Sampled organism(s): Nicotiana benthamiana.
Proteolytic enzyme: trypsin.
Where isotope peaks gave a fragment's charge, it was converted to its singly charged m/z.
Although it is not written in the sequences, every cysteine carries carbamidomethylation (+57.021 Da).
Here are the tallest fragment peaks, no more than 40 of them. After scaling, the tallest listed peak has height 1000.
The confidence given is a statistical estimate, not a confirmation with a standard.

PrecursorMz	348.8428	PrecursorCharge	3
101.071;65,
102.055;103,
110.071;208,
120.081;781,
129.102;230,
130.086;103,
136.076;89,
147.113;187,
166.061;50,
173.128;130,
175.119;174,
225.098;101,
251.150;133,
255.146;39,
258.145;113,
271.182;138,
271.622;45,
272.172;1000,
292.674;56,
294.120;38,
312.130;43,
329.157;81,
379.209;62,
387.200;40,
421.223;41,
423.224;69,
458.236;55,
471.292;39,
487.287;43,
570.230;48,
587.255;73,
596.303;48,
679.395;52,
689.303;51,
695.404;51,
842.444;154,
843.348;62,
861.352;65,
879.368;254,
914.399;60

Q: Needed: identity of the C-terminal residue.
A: That is lysine (K).

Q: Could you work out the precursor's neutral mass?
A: With 1.00728 as the proton mass, (m/z − 1.00728) × 3 = 1043.507 Da.

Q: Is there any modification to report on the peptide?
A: No.

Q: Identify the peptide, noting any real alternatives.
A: IHQENFEK
Est. probability: 95%

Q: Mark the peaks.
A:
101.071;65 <imm(Q)>,
102.055;103 <imm(E)>,
110.071;208 <imm(H)>,
120.081;781 <imm(F)>,
129.102;230 <y1-H2O>,
130.086;103 <y1-NH3>,
136.076;89 <none>,
147.113;187 <y1>,
166.061;50 <none>,
173.128;130 <none>,
175.119;174 <none>,
225.098;101 <none>,
251.150;133 <b2>,
255.146;39 <none>,
258.145;113 <y2-H2O>,
271.182;138 <none>,
271.622;45 <none>,
272.172;1000 <none>,
292.674;56 <none>,
294.120;38 <none>,
312.130;43 <none>,
329.157;81 <none>,
379.209;62 <b3>,
387.200;40 <none>,
421.223;41 <none>,
423.224;69 <y3>,
458.236;55 <none>,
471.292;39 <none>,
487.287;43 <none>,
570.230;48 <none>,
587.255;73 <none>,
596.303;48 <none>,
679.395;52 <none>,
689.303;51 <none>,
695.404;51 <none>,
842.444;154 <none>,
843.348;62 <none>,
861.352;65 <none>,
879.368;254 <none>,
914.399;60 <y7-NH3>

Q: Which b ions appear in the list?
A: b2 and b3.

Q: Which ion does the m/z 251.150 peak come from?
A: At m/z 251.150 the ion is b2, which denotes the first 2 residues (IH), charge 1+.